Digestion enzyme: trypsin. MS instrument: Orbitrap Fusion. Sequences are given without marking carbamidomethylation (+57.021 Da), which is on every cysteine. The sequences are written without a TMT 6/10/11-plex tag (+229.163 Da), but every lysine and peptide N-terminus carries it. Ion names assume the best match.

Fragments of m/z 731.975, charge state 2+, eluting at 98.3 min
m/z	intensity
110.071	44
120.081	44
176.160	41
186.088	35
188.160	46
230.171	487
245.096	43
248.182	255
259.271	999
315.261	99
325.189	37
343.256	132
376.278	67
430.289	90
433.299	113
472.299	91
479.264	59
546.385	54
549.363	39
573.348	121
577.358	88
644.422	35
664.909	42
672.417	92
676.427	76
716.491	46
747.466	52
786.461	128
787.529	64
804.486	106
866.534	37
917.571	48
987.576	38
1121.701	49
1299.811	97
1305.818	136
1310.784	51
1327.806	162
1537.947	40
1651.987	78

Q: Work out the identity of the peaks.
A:
y1 +K: 376.278
y2 +G: 433.299
y3 +I: 546.385
y5 +GL: 716.491
y6 +A: 787.529
b1 +L: 343.256
b2 +S: 430.289
b3 +F: 577.358
b4 +V: 676.427
b5 +A: 747.466
b6 +G: 804.486
b7 +L: 917.571
a1: 315.261
a3: 549.363
Imm-F: 120.081
cleaved tag: 230.171

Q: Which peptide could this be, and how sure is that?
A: LSFVAGLIGK
Probability: 0.99
Other contenders: none in contention

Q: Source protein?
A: ComE operon protein 2 (comEB, P32393), residues 154 to 163.